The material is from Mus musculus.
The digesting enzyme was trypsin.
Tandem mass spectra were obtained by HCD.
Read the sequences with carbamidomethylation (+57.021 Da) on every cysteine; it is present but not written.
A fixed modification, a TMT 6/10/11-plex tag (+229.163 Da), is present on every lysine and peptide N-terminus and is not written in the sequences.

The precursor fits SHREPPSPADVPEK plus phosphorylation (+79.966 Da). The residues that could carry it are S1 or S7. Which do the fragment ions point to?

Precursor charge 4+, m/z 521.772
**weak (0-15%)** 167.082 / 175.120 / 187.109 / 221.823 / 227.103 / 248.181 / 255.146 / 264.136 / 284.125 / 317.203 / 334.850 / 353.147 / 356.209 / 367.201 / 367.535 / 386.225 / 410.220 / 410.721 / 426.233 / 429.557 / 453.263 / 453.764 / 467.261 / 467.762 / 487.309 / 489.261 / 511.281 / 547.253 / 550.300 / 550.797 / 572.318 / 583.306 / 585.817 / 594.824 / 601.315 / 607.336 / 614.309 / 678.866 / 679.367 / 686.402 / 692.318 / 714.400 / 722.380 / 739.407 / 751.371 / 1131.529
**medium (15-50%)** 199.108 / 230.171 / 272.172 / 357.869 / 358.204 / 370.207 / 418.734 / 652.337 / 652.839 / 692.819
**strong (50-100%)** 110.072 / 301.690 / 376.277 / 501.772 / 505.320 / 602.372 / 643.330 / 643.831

S7 accounts for b4++ at 370.207, b5++ at 418.734 and b4 at 739.407, which S1 cannot do. The site of modification is S7; the peptide is SHREPPS(+79.97)PADVPEK.

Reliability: high
Labelled peaks: 110.072 -> immonium H, 199.108 -> internal EP-CO, 227.103 -> internal EP, 230.171 -> intact tag, 284.125 -> internal PAD, 301.690 -> y3++, 317.203 -> b1, 370.207 -> b4++, 376.277 -> y1, 410.220 -> b5-NH3++, 410.721 -> b5-NH3++ isotope, 418.734 -> b5++, 467.261 -> b6++, 487.309 -> y2-H2O, 501.772 -> b7-H3PO4++, 505.320 -> y2, 550.300 -> b8-H3PO4++, 550.797 -> b8-H3PO4++ isotope, 585.817 -> b9-H3PO4++, 602.372 -> y3, 643.330 -> b10-H3PO4++, 643.831 -> b10-H3PO4++ isotope, 692.318 -> b10++, 692.819 -> b10++ isotope, 722.380 -> b4-NH3, 739.407 -> b4